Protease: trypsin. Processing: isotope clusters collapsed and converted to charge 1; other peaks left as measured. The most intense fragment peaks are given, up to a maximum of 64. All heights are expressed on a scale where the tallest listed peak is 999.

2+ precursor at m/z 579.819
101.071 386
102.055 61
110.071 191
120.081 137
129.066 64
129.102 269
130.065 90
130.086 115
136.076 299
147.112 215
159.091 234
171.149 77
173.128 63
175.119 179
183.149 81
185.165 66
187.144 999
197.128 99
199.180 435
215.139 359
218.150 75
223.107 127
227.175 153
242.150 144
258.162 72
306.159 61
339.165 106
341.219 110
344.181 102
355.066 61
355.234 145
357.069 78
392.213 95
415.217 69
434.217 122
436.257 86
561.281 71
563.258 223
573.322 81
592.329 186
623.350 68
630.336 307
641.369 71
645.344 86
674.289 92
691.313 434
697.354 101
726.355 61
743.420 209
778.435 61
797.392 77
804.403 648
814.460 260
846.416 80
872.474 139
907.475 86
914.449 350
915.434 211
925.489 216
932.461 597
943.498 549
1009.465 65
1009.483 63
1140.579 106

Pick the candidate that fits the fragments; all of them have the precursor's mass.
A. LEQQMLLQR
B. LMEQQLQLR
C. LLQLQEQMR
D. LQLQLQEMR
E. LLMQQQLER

Answer: C
Totals of matched b and y ions: 1 for A, 1 for B, 9 for C, 6 for D and 3 for E.

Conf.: 99%
Fragment ions: 101.071 (imm Q), 102.055 (imm E), 175.119 (y(1)), 199.180 (a(2)), 227.175 (b(2)), 306.159 (y(2)), 355.234 (b(3)), 434.217 (y(3)), 563.258 (y(4)), 674.289 (y(5)-NH3), 691.313 (y(5)), 804.403 (y(6)), 914.449 (y(7)-H2O), 915.434 (y(7)-NH3), 932.461 (y(7))